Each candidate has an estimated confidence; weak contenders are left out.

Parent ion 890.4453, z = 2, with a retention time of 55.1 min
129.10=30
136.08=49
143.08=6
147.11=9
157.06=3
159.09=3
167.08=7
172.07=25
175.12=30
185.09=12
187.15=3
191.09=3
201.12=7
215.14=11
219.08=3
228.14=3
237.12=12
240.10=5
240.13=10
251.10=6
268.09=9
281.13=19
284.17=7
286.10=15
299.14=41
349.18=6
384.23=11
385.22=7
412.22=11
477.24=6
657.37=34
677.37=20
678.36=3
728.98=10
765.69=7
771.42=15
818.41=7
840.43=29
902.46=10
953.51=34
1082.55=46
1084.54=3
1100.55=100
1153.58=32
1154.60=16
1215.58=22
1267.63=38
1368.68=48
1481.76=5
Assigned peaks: 175.12 (y1 +R); 349.18 (y3 +SS); 477.24 (y4 +Q); 677.37 (y6 +SL); 840.43 (y7 +Y); 953.51 (y8 +I); 1082.55 (y9 +E); 1153.58 (y10 +A); 1267.63 (y11 +N); 1368.68 (y12 +T); 1481.76 (y13 +L); 185.09 (b2 +PS); 299.14 (b3 +N); 412.22 (b4 +L); 167.08 (b2-H2O); 281.13 (b3-H2O); 384.23 (a4); 187.15 (int(LT-CO)); 201.12 (int(SL)); 215.14 (int(LT)); 228.14 (int(NL)); 251.10 (int(YS)); 136.08 (immonium Y)
Sequence: PSNLTNAEIYSLQSSR, 0.99
Matched intensity: 56%
Backbone bonds with an ion: 12 of 15
Measured neutral mass: 1778.876 Da
Residues whose order the peaks leave open: P1-S2, S11-L12

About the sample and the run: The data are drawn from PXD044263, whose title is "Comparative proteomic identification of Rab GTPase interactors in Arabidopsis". Origin (species): Arabidopsis thaliana. Liquid-grown seedling roots treated with NAA; DTSSP crosslinking, microsome solubilisation in CHAPS, anti-GFP magnetic bead co-IP; short SDS-PAGE, in-gel trypsin digestion; C18 nanoLC 60 min gradient, Q Exactive HF, top-12 HCD. Recorded for this sample: strain: Col-0; material: roots; treatment: naphthyl acetic acid; dose: 5 µM; time: 3 days after treatment (17 days growth); medium: 0.3x Murashige and Skoog, 1% sucrose, liquid; extract: anti-GFP co-immunoprecipitation of crosslinked microsomes. The digesting enzyme was trypsin.